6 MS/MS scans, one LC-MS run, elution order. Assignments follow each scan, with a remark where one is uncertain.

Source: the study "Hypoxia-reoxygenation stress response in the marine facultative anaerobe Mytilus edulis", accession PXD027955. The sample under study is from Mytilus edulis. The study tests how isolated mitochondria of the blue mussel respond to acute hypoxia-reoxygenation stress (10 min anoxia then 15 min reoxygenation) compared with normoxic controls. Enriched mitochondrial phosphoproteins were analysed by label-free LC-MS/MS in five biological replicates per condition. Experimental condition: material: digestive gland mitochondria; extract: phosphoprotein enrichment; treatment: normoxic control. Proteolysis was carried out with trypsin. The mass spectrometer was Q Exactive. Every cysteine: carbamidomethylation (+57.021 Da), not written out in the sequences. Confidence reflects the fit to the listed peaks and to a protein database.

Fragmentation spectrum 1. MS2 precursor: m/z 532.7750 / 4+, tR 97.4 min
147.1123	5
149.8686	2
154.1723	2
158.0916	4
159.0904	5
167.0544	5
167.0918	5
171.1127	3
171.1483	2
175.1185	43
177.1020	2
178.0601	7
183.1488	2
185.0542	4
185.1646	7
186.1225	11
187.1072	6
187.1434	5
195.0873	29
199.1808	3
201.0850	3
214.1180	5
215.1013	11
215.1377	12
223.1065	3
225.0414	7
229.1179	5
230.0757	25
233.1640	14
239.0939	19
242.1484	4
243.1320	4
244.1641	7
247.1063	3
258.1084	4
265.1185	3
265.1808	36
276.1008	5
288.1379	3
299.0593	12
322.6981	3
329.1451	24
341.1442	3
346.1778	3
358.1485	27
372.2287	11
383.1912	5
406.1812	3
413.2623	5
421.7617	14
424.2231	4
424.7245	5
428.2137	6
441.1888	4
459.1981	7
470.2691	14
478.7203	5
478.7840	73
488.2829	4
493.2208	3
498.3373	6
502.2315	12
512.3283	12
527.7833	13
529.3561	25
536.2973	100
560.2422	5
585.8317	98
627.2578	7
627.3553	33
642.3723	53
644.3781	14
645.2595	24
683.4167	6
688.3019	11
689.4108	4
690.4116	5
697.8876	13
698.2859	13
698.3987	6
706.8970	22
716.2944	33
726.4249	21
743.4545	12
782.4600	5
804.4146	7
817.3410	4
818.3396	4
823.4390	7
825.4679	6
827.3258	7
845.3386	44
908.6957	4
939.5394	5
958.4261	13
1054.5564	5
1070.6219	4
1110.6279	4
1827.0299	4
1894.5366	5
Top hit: GHYTEGAELVDNVVDVVRR
ID confidence: favoured, 75%
Annotated peaks: 158.0916 (y1-NH3); 167.0918 (a2); 175.1185 (y1); 186.1225 (int NV-CO); 187.1072 (int VD-CO); 195.0873 (b2); 201.0850 (int AE); 214.1180 (int NV); 215.1013 (int VD); 215.1377 (int EL-CO); 230.0757 (int DN); 243.1320 (int EL); 247.1063 (int YT-H2O); 258.1084 (int EGA); 265.1185 (int YT); 265.1808 (y4(2+)); 322.6981 (y5(2+)); 329.1451 (int VDN); 358.1485 (b3); 372.2287 (y6(2+)); 413.2623 (y3-NH3); 421.7617 (y7(2+)); 428.2137 (int VDNV); 441.1888 (b4-H2O); 459.1981 (b4); 470.2691 (y8-NH3(2+)); 478.7840 (y8(2+)); 512.3283 (y4-NH3); 527.7833 (y9-NH3(2+)); 529.3561 (y4); 536.2973 (y9(2+)); 585.8317 (y10(2+)); 627.2578 (b6-H2O); 627.3553 (y5-NH3); 642.3723 (y11(2+)); 644.3781 (y5); 645.2595 (b6); 688.3019 (a7); 697.8876 (y12-H2O(2+)); 698.2859 (b7-H2O); 706.8970 (y12(2+)); 716.2944 (b7); 726.4249 (y6-NH3); 743.4545 (y6); 817.3410 (a8); 827.3258 (b8-H2O); 845.3386 (b8); 939.5394 (y8-NH3); 958.4261 (b9); 1054.5564 (y9-NH3)

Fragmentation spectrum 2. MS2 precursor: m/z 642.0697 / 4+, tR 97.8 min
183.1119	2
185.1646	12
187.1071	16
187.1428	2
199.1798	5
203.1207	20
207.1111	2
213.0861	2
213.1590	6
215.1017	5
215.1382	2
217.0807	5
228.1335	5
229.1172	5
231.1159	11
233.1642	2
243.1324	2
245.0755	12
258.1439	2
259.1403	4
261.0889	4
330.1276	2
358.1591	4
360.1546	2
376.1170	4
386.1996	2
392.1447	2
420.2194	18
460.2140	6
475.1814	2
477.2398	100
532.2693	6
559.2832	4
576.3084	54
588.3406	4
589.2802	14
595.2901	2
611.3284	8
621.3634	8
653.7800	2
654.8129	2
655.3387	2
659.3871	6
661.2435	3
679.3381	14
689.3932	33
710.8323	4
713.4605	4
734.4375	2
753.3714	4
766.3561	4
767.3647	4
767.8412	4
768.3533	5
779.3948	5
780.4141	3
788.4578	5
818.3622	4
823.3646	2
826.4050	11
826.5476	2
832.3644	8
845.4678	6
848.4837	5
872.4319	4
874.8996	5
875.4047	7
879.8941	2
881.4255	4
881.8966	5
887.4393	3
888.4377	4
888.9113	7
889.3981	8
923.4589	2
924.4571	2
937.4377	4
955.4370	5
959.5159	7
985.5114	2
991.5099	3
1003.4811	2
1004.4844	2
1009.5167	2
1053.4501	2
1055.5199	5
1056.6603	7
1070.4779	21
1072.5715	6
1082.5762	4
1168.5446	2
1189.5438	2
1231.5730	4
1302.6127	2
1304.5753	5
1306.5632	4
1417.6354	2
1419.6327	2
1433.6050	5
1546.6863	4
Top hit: VMEDADMKKEEIDEIVLVGGSTR isolated at M+1
ID confidence: secure, 99%
Mods: none
Monoisotopic mass: 2563.2510 Da
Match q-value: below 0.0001
Annotated peaks: 185.1646 (int IV-CO); 203.1207 (a2); 213.1590 (int IV); 215.1382 (int EI-CO); 217.0807 (int ED-CO); 229.1172 (int ID); 231.1159 (b2); 243.1324 (int EI); 245.0755 (int ED); 258.1439 (int KE); 259.1403 (y2-NH3); 261.0889 (int ME); 358.1591 (int EID); 360.1546 (b3); 376.1170 (int MED); 420.2194 (y4); 460.2140 (y5-NH3); 475.1814 (b4); 477.2398 (y5); 559.2832 (y6-NH3); 576.3084 (y6); 653.7800 (b11(2+)); 661.2435 (b6); 689.3932 (y7); 767.8412 (b13(2+)); 788.4578 (y8); 823.3646 (b14-H2O(2+)); 832.3644 (b14(2+)); 879.8941 (b15-H2O(2+)); 888.9113 (b15(2+)); 1306.5632 (b11); 1419.6327 (b12)

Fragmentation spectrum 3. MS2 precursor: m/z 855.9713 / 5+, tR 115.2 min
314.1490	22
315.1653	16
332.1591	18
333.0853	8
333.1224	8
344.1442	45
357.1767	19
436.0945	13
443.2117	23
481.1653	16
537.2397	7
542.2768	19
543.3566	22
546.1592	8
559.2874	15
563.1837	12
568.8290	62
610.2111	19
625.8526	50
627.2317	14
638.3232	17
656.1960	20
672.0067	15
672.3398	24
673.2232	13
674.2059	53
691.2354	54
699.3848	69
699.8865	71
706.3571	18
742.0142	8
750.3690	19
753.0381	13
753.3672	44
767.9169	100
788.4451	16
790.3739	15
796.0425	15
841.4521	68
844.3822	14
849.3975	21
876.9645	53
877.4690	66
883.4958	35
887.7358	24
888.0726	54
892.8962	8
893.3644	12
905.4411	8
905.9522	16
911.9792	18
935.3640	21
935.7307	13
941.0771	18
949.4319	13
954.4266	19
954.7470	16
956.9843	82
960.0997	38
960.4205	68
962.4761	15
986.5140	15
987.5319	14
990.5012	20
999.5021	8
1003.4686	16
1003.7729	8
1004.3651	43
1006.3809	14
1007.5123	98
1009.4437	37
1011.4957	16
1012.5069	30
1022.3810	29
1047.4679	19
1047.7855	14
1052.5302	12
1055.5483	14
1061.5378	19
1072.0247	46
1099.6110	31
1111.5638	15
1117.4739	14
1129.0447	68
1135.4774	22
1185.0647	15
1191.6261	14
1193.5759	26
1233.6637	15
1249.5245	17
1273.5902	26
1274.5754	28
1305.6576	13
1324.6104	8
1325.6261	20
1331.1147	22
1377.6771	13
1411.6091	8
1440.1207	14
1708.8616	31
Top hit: GAGM[+15.9949]DNEPFSINFGCDCENETCAFHFNPRPNEGVVIR isolated at M+2
ID confidence: probable, 95%
Mods: oxidation on M4
Monoisotopic mass: 4272.8146 Da
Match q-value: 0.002
Annotated peaks: 314.1490 (int PFS-H2O); 315.1653 (int SIN); 332.1591 (int PFS); 333.0853 (int GCD); 333.1224 (b4); 436.0945 (int CDC); 543.3566 (y5); 559.2874 (int PFSIN); 568.8290 (y10(2+)); 625.8526 (y11(2+)); 638.3232 (y16(3+)); 672.0067 (y17(3+)); 672.3398 (y17(3+) isotope); 673.2232 (b7-H2O); 674.2059 (b7-NH3); 691.2354 (b7); 699.3848 (y12(2+)); 699.8865 (y12(2+) isotope); 706.3571 (int PFSINF); 753.0381 (y19(3+)); 753.3672 (y19(3+) isotope); 767.9169 (y13(2+)); 796.0425 (y20(3+)); 841.4521 (y14(2+)); 849.3975 (y21(3+)); 876.9645 (y15(2+)); 877.4690 (y15(2+) isotope); 883.4958 (y8); 887.7358 (y22(3+)); 888.0726 (y22(3+) isotope); 935.3640 (b9); 941.0771 (y23(3+)); 956.9843 (y16(2+)); 960.0997 (y24(3+)); 1004.3651 (b10-H2O); 1007.5123 (y17(2+)); 1022.3810 (b10); 1072.0247 (y18(2+)); 1117.4739 (b11-H2O); 1129.0447 (y19(2+)); 1135.4774 (b11); 1185.0647 (y20-NH3(2+)); 1193.5759 (y20(2+)); 1233.6637 (y11-NH3); 1249.5245 (b12); 1273.5902 (y21(2+)); 1331.1147 (y22(2+))

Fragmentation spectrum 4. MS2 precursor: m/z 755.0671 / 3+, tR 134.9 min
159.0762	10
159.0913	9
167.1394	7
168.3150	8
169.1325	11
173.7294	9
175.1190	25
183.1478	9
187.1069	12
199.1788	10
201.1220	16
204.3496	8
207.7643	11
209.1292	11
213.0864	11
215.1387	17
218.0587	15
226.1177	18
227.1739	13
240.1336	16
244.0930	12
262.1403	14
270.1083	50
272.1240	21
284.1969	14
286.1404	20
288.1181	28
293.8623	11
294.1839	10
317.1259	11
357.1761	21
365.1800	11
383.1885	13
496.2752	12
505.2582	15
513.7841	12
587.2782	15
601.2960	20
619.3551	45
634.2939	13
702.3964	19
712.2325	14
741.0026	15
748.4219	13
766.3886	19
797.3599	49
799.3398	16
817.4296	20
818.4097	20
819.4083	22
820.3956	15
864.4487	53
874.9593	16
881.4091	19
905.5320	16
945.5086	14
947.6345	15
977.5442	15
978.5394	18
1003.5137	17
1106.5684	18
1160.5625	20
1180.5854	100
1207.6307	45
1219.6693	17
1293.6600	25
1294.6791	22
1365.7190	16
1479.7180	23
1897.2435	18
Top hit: GTELLLGVDALGLNVYEKDDK isolated at M+1
ID confidence: secure, 99%
Mods: none
Monoisotopic mass: 2261.1791 Da
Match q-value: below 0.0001
Annotated peaks: 159.0762 (b2); 262.1403 (y2); 270.1083 (b3-H2O); 272.1240 (int GVD); 284.1969 (int LLG); 286.1404 (int VDA); 288.1181 (b3); 357.1761 (int DALG); 383.1885 (b4-H2O); 496.2752 (b5-H2O); 505.2582 (y4); 634.2939 (y5); 797.3599 (y6); 818.4097 (y15(2+)); 874.9593 (y16(2+)); 1180.5854 (y10); 1293.6600 (y11); 1479.7180 (y13)

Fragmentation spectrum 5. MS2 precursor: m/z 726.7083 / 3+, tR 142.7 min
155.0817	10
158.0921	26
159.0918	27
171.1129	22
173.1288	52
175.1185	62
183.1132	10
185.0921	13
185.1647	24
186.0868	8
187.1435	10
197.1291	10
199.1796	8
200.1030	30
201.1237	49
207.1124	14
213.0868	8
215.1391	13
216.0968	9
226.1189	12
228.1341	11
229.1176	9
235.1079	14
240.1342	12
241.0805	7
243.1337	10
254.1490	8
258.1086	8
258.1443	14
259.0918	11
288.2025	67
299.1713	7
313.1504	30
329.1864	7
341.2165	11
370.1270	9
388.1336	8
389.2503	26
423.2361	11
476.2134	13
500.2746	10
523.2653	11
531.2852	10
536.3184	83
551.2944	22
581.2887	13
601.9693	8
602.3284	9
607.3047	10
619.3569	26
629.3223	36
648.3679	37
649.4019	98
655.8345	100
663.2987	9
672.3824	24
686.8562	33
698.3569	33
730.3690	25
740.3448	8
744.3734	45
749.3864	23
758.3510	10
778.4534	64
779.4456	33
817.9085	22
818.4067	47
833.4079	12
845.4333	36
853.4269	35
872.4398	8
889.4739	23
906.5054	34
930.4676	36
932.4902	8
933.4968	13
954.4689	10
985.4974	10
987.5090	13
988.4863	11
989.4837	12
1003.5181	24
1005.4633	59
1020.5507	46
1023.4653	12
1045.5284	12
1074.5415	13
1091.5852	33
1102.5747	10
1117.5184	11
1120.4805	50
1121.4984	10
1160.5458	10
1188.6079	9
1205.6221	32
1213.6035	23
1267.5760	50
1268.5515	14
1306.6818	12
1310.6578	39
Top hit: VASLEEELTNANQELFTLR isolated at M+1
ID confidence: secure, 99%
Mods: none
Monoisotopic mass: 2176.1012 Da
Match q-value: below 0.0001
Annotated peaks: 158.0921 (y1-NH3); 171.1129 (b2); 175.1185 (y1); 240.1342 (b3-H2O); 258.1443 (b3); 288.2025 (y2); 370.1270 (int EEE-H2O); 388.1336 (int EEE); 389.2503 (y3); 500.2746 (b5); 536.3184 (y4); 629.3223 (b6); 649.4019 (y5); 740.3448 (b7-H2O); 758.3510 (b7); 778.4534 (y6); 853.4269 (b8-H2O); 889.4739 (y7-NH3); 906.5054 (y7); 954.4689 (b9-H2O); 1003.5181 (y8-NH3); 1020.5507 (y8); 1091.5852 (y9); 1188.6079 (y10-NH3); 1205.6221 (y10); 1306.6818 (y11)

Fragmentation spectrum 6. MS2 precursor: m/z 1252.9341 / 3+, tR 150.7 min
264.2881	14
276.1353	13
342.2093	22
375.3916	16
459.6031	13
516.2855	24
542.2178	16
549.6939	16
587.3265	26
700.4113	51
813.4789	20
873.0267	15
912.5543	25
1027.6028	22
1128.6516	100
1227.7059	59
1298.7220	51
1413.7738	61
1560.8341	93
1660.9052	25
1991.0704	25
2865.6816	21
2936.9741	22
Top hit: EIYCHQTCATDTQNVQFVFDAVTDVIIANNLR isolated at M+1
ID confidence: favoured, 80%
Annotated peaks: 276.1353 (int QF); 516.2855 (y4); 587.3265 (y5); 700.4113 (y6); 813.4789 (y7); 912.5543 (y8); 1027.6028 (y9); 1128.6516 (y10); 1227.7059 (y11); 1298.7220 (y12); 1413.7738 (y13); 1560.8341 (y14)